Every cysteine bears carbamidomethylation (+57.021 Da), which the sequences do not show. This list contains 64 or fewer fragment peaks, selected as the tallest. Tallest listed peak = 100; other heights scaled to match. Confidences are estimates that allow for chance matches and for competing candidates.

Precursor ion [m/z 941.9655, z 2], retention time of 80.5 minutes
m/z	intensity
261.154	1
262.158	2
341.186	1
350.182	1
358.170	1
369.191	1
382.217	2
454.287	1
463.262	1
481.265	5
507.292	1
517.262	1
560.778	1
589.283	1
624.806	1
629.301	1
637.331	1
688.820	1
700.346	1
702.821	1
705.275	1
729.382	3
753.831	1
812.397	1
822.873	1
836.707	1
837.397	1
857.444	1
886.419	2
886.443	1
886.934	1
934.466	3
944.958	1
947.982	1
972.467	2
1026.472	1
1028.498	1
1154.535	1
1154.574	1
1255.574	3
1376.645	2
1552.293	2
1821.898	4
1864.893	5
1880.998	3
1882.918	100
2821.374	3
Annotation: 261.154 [y2]; 463.262 [b5-H2O]; 481.265 [b5]; 507.292 [y4]; 729.382 [b7]; 857.444 [b8]; 972.467 [b9]; 1026.472 [y8]; 1154.535 [y9]; 1255.574 [y10]; 1376.645 [b12]; 1882.918 [precursor]
Top hit: LPNGVFTQDFQEFVNK [probable, 90%]
PTMs: none; Calculated monoisotopic mass: 1881.9261 Da; Error: -5.1 ppm; Share of listed intensity explained: 69%; Bonds covered: 7 of 15; Protein's organism: Bos taurus; Neutral mass: 1881.916 Da; Residues the ladder does not order: L1-V5, F10-E12, F13-V14, N15-K16

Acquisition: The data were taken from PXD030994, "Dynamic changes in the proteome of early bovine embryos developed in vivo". Sample origin: Bos taurus. Digestion enzyme: trypsin. MS/MS acquired on timsTOF Pro.